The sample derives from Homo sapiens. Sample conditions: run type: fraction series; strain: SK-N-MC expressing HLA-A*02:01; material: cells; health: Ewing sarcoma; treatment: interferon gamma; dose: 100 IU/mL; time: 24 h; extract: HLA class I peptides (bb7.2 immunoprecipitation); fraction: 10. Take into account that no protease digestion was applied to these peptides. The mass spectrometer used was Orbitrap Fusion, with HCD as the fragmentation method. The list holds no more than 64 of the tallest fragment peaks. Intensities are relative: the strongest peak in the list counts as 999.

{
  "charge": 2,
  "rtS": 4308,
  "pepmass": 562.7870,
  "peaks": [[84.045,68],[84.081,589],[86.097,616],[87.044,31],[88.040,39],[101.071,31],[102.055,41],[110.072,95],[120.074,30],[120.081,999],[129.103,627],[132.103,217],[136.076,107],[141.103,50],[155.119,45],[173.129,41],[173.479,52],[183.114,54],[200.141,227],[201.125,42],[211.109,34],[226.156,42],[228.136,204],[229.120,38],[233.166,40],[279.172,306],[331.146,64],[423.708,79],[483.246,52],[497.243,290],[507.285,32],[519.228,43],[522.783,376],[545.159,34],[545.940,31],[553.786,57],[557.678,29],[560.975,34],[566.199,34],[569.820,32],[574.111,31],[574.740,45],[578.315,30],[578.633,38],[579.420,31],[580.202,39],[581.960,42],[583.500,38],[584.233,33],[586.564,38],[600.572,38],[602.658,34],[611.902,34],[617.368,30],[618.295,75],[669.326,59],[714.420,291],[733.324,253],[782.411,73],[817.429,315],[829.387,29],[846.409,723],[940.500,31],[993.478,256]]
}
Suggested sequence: KM[+15.9949]QDVDLFI - very strong
Modifications: oxidation on M2 | Calculated monoisotopic mass: 1123.5583 Da | Precursor mass error: +1.0 ppm | Bonds covered: 5 of 8 | Observed mass: 1123.559 Da | Order taken from the database: K1-D4
Peak annotations:
imm F 120.08
b7 846.41
imm L/I 86.10
imm K-NH3 84.08
y2 279.17
b8 2+ 497.24
b8 993.48
b6 733.32
y1 132.10
b7 2+ 423.71
b5 618.30
b7-CH4SO 782.41
imm Q-NH3 84.05
b6-CH4SO 669.33
prec-H2O 2+ 553.79
b4 519.23
int DL-CO 201.13
imm D 88.04
int DL 229.12
y4 507.29
imm Q 101.07
b7-NH3 829.39